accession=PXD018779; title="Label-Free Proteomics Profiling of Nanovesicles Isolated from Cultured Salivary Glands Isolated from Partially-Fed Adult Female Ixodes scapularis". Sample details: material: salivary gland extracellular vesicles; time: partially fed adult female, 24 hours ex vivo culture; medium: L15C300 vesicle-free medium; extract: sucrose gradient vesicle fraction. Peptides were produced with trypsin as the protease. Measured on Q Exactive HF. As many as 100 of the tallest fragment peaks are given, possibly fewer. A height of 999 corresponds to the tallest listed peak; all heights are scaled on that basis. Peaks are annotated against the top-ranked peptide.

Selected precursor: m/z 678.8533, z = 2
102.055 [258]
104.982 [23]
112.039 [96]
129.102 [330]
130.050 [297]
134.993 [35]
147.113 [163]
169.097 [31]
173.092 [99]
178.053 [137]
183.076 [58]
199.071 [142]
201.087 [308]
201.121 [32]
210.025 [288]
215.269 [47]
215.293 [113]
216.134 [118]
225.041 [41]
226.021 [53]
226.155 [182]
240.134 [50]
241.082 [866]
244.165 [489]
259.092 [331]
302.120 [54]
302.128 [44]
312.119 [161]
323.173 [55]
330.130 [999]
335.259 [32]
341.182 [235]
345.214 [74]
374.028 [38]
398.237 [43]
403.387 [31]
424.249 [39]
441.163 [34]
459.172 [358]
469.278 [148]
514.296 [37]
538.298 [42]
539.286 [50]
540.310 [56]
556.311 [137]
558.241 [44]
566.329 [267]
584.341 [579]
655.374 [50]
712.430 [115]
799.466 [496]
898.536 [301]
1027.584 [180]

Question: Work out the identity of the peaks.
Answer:
mz,ion
147.113,y1 +K
244.165,y2 +P
345.214,y3 +T
584.341,y6 +PAA
712.430,y7 +K
799.466,y8 +S
898.536,y9 +V
1027.584,y10 +E
514.296,y10++
130.050,b1 +[Acetyl]-S
259.092,b2 +E
330.130,b3 +A
459.172,b4 +E
558.241,b5 +V
129.102,y1-H2O
226.155,y2-H2O
398.237,y4-H2O
469.278,y5-H2O
566.329,y6-H2O
241.082,b2-H2O
312.119,b3-H2O
441.163,b4-H2O
102.055,a1
169.097,int PA
173.092,int AT
183.076,int EA-H2O
201.087,int EA
216.134,int SK
240.134,int PAA
341.182,int PAAT

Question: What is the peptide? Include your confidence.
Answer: [Acetyl]-SEAEVSKPAATPK
Assignment confidence: 0.99